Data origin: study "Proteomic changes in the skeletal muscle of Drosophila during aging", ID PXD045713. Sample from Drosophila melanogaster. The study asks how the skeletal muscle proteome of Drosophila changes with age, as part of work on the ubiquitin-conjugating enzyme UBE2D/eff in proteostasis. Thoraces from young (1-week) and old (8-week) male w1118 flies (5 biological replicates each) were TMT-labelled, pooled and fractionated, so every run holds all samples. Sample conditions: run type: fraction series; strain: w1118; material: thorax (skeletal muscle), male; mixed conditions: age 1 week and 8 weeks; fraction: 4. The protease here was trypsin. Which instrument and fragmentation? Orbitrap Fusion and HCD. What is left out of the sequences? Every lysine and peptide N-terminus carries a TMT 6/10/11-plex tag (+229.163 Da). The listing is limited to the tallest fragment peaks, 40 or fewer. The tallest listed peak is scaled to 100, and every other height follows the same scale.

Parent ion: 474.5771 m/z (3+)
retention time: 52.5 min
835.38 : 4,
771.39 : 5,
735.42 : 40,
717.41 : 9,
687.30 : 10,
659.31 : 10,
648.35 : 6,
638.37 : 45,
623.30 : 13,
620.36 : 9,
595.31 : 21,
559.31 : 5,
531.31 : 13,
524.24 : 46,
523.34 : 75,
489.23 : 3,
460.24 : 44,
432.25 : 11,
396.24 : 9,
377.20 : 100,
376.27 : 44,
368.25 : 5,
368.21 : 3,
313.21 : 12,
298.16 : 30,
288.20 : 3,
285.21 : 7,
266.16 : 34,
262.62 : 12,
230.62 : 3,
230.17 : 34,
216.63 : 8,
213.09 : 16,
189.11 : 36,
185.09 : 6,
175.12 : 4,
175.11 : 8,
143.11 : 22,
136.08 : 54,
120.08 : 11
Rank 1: M[+15.9949]M[+15.9949]YPDFK
Posterior probability: 0.99
Modifications: oxidation on M1 and oxidation on M2 | Calculated monoisotopic mass: 1420.7136 Da | Mass error: -2.9 ppm | Matched intensity: 69% | Order taken from the database: none
Matched peaks:
835.38 : 4 b5-CH4SO,
771.39 : 5 ?,
735.42 : 40 y4,
717.41 : 9 y4-H2O,
687.30 : 10 b3,
659.31 : 10 a3,
648.35 : 6 ?,
638.37 : 45 y3,
623.30 : 13 b3-CH4SO,
620.36 : 9 y3-H2O,
595.31 : 21 ?,
559.31 : 5 ?,
531.31 : 13 ?,
524.24 : 46 b2,
523.34 : 75 y2,
489.23 : 3 ?,
460.24 : 44 b2-CH4SO,
432.25 : 11 ?,
396.24 : 9 ?,
377.20 : 100 b1,
376.27 : 44 y1,
368.25 : 5 ?,
368.21 : 3 y4^2,
313.21 : 12 ?,
298.16 : 30 ?,
288.20 : 3 ?,
285.21 : 7 ?,
266.16 : 34 ?,
262.62 : 12 ?,
230.62 : 3 ?,
230.17 : 34 tag ion,
216.63 : 8 ?,
213.09 : 16 PD internal,
189.11 : 36 ?,
185.09 : 6 PD-CO internal,
175.12 : 4 ?,
175.11 : 8 ?,
143.11 : 22 ?,
136.08 : 54 immonium Y,
120.08 : 11 immonium F